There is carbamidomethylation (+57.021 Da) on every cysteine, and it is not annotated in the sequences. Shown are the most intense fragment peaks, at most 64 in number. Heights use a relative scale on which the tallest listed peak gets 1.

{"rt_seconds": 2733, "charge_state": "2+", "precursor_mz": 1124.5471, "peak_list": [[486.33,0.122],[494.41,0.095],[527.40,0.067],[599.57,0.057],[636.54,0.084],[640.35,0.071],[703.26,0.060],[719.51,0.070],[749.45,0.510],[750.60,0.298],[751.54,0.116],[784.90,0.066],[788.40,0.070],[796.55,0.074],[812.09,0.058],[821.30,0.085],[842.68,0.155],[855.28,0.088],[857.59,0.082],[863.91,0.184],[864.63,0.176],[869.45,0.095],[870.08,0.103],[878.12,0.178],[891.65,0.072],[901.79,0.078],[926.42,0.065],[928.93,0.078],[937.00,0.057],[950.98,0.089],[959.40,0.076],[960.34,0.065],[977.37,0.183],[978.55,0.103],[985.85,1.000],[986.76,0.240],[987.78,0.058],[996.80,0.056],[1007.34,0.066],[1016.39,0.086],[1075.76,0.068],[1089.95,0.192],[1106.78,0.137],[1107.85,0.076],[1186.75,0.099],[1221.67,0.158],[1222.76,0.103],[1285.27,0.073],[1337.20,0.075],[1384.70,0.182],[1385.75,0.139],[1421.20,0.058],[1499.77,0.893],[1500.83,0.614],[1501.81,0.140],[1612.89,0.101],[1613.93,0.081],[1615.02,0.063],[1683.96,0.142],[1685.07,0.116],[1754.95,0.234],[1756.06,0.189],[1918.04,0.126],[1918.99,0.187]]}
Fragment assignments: 494.41: y4+ | 636.54: y6+ | 749.45: y7+ | 864.63: y8+ | 985.85: y18++ | 1186.75: b10+ | 1384.70: b12+ | 1499.77: b13+ | 1612.89: b14+ | 1683.96: b15+ | 842.68: b15++ | 1754.95: b16+ | 878.12: b16++ | 1918.04: b17+ | 1016.39: b18++ | 855.28: y16-H2O++ | 750.60: y7+ isotope | 1385.75: b12+ isotope | 1500.83: b13+ isotope | 1613.93: b14+ isotope | 1685.07: b15+ isotope | 1756.06: b16+ isotope
ID: YDNESGYSNRVVDLAAYIAK, 99%
Modifications: none | Monoisotopic mass: 2247.0808 Da | Precursor mass error: -0.5 ppm | Share of listed intensity explained: 58% | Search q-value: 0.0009 | Protein match: Glyceraldehyde-3-phosphate dehydrogenase 1 (gapA, P09124) | Location: 313-332 | Species: Bacillus subtilis | Precursor neutral mass: 2247.080 Da | Specificity: one end was not made by the enzyme

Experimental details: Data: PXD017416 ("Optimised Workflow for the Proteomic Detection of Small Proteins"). Organism(s): Bacillus subtilis subsp. subtilis str. 168. Recorded for this sample: strain: 168 trp+; material: cells (intracellular proteins); extract: Lys-C digest; method: LTQ Orbitrap Elite, CID. Fragmentation type: CID. Fragment m/z values are accurate only to about 0.5.